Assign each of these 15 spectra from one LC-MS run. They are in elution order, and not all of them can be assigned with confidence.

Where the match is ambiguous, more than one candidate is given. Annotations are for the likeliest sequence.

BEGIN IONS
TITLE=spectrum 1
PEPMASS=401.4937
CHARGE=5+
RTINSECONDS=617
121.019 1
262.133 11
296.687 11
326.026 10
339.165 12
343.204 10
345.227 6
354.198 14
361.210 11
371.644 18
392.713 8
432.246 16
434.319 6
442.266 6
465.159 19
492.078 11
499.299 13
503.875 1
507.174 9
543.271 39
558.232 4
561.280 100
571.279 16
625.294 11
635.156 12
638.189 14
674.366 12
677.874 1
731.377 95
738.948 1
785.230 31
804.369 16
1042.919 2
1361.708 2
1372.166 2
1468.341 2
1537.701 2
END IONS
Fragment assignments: none made
Candidates: no peptide assigned

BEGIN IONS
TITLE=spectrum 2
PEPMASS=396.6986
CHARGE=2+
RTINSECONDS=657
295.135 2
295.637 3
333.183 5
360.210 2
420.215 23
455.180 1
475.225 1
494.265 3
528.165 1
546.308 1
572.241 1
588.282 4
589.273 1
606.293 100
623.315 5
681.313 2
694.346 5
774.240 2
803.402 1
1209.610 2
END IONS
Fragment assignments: y3 +ASR at 333.18, y4 +S at 420.22, y5 +W at 606.29, y5-H2O at 588.28, y5-NH3 at 589.27, y5-NH3(2+) at 295.14
Candidates: {"SVWSASR": "80%", "something unlisted": "20%"}

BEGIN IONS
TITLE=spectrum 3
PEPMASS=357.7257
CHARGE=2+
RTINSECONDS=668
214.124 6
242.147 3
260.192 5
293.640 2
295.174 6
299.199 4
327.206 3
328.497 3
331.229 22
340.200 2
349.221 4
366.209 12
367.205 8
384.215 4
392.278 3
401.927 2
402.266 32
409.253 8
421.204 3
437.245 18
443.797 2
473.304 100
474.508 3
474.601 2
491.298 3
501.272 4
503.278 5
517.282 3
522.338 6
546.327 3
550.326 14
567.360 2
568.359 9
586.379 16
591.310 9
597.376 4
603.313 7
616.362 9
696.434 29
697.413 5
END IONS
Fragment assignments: y2 +LK at 260.19, y3 +A at 331.23, y4 +A at 402.27, y5 +A at 473.30, y6 +I at 586.38, b2 +QI at 242.15, b4 +AA at 384.22, b3-H2O at 295.17, b4-H2O at 366.21, b5-H2O at 437.25, b6-H2O at 550.33
Candidates: {"QIAAALK": "75%", "something unlisted": "25%"}

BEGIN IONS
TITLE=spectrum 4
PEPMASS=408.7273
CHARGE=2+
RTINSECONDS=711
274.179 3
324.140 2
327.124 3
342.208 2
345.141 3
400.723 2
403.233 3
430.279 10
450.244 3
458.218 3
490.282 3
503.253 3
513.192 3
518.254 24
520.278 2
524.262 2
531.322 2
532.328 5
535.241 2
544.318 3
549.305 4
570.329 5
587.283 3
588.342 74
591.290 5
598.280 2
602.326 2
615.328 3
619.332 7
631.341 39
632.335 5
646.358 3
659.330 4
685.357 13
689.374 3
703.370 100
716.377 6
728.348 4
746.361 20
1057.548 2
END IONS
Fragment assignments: y4 at 430.28, y5 +T at 531.32, y6 +G at 588.34, y7 +D at 703.37, b5 at 458.22, y3-NH3 at 342.21, y6-H2O at 570.33, y7-H2O at 685.36, internal-DGTA at 345.14
Candidates: {"IDGTAIAR": "95%"}
PTMs: none
Calculated monoisotopic mass: 815.4501 Da
Share of listed intensity explained: 55%
Bonds covered: 5 of 7
Residues the ladder does not order: I6-R8

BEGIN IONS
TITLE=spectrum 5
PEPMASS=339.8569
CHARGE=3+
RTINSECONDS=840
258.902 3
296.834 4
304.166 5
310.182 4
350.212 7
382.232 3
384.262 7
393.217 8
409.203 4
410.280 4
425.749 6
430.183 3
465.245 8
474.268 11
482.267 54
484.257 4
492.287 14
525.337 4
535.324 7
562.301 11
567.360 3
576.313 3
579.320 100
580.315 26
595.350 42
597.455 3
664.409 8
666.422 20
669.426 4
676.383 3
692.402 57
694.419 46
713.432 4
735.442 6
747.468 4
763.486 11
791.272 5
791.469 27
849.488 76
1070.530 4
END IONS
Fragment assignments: none made
Candidates: not identified

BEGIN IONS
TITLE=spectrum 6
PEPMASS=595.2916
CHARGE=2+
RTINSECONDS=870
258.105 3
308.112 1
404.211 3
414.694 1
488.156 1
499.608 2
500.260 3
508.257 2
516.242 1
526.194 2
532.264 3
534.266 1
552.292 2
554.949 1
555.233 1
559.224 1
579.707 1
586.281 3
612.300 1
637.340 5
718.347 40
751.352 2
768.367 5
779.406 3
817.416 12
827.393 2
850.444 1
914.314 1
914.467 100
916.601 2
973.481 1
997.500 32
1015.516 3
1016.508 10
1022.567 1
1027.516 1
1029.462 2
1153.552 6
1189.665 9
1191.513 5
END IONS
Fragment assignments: y4 at 404.21, y5 +Q at 532.26, y6 +W at 718.35, y7 +V at 817.42, y8 +P at 914.47, y9 +T at 1015.52, y9(2+) at 508.26, y9-H2O at 997.50, b3-H2O at 258.11, b7-H2O at 768.37, p-H2O(2+) at 586.28
Candidates: {"SSTPVWQGAEK": "98%"}
PTMs: none
Calculated monoisotopic mass: 1188.5775 Da
Share of listed intensity explained: 74%
Bonds covered: 6 of 10
Residues the ladder does not order: G8-K11

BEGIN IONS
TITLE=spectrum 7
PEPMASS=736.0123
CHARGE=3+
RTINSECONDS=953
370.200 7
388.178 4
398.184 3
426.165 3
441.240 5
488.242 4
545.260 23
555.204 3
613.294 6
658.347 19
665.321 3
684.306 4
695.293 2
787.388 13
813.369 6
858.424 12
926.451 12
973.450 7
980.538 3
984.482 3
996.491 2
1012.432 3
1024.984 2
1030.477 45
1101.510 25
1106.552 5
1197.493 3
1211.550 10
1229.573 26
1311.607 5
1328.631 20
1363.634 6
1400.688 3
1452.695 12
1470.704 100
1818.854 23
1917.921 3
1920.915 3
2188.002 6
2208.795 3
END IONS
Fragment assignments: none made
Candidates: none found
Several fragments fit a peptide of similar m/z: AAVQAGDAELGPESR (2+), giving b7 at 613.29, y6 at 658.35, b9 at 813.37, y10 at 1030.48, y11 at 1101.51, y12 at 1229.57

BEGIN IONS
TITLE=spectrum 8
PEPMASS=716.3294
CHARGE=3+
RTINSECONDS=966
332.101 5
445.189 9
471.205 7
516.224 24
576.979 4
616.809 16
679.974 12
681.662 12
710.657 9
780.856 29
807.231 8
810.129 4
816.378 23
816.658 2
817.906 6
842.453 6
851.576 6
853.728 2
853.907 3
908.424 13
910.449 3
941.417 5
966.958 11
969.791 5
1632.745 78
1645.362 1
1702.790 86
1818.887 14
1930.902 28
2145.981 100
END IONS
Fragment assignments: y14(2+) at 780.86, y15(2+) +A at 816.38, y16 +A at 1702.79, y17(2+) +L at 908.42, y18 +D at 1930.90, b3 +SED at 332.10, b4 +L at 445.19, b5 +A at 516.22, p-NH3(3+) at 710.66
Candidates: {"SEDLAAESDVRPAEEANTSR": "60%", "something unlisted": "40%"}

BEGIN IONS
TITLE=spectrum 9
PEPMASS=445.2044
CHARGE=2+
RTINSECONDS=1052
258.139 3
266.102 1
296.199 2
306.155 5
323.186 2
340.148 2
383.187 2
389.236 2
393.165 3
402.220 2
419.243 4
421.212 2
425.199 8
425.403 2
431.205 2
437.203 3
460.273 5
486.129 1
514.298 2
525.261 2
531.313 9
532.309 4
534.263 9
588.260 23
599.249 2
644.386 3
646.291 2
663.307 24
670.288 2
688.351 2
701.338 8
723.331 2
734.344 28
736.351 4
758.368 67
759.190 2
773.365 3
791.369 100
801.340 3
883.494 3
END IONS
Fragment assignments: none made
Candidates: unidentified

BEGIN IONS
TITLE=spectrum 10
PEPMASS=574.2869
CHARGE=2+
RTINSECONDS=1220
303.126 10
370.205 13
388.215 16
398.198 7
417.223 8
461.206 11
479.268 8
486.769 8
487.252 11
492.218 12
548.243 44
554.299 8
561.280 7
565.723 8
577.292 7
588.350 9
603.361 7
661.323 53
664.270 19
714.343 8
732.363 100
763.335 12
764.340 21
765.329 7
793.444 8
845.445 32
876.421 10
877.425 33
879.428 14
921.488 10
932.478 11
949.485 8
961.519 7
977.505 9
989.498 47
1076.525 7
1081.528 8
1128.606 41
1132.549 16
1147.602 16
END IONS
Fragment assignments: none made
Candidates: no confident match

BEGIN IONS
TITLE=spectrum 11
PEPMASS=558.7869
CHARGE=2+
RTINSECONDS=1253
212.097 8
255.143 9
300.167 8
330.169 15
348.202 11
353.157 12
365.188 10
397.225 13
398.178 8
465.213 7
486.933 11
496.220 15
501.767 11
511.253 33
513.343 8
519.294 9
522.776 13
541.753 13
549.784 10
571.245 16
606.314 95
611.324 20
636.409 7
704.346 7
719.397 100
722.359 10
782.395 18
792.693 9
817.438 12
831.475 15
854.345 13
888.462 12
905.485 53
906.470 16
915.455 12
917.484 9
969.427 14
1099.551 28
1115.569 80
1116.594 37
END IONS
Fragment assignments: y6 at 606.31, y7 +L at 719.40, y9(2+) +PW at 501.77, b3 +NPW at 398.18, p-H2O(2+) at 549.78
Candidates: {"NPWLSATTAR": "95%"}
PTMs: none
Calculated monoisotopic mass: 1115.5724 Da
Share of listed intensity explained: 28%
Bonds covered: 3 of 9
Residues the ladder does not order: P2-W3, S5-R10

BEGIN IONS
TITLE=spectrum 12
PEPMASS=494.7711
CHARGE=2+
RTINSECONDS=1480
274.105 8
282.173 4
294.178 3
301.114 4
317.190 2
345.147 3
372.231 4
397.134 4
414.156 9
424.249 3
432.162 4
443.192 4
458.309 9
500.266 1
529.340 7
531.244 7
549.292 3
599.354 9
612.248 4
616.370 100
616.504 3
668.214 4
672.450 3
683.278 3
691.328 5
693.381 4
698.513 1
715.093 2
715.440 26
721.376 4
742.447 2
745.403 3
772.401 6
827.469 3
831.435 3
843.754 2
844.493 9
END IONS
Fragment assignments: y4 at 458.31, y6 +TG at 616.37, y7 +V at 715.44, b3 +GDT at 274.11, b6 +VTG at 531.24, y6-NH3 at 599.35
Candidates: {"GDTVTGLGIR": "30%", "something unlisted": "70%"}

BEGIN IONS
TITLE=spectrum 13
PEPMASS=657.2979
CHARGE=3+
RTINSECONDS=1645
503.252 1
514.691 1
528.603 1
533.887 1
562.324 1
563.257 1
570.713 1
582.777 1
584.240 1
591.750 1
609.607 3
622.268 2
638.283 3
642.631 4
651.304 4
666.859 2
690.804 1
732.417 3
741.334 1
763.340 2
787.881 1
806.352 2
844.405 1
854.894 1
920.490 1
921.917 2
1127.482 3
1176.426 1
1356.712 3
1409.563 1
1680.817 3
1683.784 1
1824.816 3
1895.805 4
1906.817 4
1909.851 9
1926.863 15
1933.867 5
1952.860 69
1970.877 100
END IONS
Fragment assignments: none made
Candidates: unidentified

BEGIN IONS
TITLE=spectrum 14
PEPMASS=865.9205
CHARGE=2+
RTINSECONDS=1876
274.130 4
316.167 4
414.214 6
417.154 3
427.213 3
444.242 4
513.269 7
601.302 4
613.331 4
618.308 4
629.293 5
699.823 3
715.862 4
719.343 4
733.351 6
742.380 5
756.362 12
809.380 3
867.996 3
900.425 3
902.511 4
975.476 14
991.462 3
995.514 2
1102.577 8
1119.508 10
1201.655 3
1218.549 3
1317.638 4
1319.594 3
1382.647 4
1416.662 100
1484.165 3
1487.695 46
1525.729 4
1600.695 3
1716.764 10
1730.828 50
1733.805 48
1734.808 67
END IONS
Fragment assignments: y4 at 444.24, y9 at 975.48, y11 +NE at 1218.55, y12 +V at 1317.64, y13(2+) +I at 715.86, b3 +NWI at 414.21, b6 +VNE at 756.36, y4-NH3 at 427.21, p at 1730.83
Candidates: {"NWIVNEPSAEFPAEK": "70%", "something unlisted": "30%"}

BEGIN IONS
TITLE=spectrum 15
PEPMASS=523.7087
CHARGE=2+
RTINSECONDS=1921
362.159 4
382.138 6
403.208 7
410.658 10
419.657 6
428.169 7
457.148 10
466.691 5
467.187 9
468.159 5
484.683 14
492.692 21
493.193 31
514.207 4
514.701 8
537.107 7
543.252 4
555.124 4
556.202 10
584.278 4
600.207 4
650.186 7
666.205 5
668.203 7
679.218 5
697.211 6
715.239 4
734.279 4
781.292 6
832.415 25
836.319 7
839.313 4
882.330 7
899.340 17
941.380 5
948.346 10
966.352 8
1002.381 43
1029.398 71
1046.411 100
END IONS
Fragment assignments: none made
Candidates: no peptide assigned

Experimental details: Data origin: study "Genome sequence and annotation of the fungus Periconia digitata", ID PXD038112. Species of origin: Periconia digitata. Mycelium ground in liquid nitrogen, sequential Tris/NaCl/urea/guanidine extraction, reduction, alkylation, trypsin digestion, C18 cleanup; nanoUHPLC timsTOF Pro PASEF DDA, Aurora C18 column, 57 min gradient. Recorded for this sample: strain: Y3 (CNCM I-4278); material: mycelium. For digestion, trypsin was used. The mass spectrometer used for acquisition was timsTOF Pro.